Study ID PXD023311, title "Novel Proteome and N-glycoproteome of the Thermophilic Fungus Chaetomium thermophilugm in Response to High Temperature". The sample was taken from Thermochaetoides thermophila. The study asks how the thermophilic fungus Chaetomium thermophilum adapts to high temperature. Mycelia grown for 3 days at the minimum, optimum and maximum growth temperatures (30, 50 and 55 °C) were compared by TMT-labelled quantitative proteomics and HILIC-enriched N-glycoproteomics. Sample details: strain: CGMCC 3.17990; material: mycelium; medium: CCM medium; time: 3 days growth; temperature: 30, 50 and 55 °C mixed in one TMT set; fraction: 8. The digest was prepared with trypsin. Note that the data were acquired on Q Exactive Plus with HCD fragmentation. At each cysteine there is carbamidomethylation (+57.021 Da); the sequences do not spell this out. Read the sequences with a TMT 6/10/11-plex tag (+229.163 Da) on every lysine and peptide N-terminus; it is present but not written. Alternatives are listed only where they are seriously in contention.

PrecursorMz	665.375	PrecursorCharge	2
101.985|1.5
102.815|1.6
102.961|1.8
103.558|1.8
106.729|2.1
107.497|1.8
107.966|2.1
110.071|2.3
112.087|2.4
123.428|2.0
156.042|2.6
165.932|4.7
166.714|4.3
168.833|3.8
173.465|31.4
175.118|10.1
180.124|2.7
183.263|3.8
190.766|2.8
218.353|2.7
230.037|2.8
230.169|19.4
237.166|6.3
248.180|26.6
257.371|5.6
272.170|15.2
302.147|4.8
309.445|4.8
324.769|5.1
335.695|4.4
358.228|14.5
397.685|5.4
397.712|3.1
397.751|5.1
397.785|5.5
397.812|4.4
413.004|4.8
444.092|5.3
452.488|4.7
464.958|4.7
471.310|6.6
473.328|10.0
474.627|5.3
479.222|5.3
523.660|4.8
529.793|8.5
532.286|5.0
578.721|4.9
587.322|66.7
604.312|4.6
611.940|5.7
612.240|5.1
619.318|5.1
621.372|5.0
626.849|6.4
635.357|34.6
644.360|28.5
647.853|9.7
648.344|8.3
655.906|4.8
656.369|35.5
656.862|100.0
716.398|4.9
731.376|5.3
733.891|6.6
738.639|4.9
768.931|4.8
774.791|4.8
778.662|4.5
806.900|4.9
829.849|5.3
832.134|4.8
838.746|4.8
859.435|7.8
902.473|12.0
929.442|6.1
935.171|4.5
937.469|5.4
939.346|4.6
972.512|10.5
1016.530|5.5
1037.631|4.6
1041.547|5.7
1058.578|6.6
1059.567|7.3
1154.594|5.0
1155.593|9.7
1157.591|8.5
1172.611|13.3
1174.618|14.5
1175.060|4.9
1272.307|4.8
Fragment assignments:
y1	175.12
y2	272.17
y6	731.38
y7	859.44
y8	972.51
b1	358.23
b2	471.31
b6	902.47
b7	1058.58
b7 2+	529.79
b7-NH3	1041.55
prec-H2O 2+	656.37
prec-NH3 2+	656.86
imm(R-NH3)	112.09
cleaved tag	230.17
Potential peptides: {"QLQSSERPR": "very high, 99%"}
PTMs: only the fixed ones
Chemical formula: C52[13C]4H97N18[15N]O18
Intensity explained: 32%
Cleavages seen: 6 of 8
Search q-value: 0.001
From protein: TATA element modulatory factor 1 TATA binding domain-containing protein (CTHT_0008890, G0S064)
Organism: Chaetomium thermophilum
Measured neutral mass: 1328.735 Da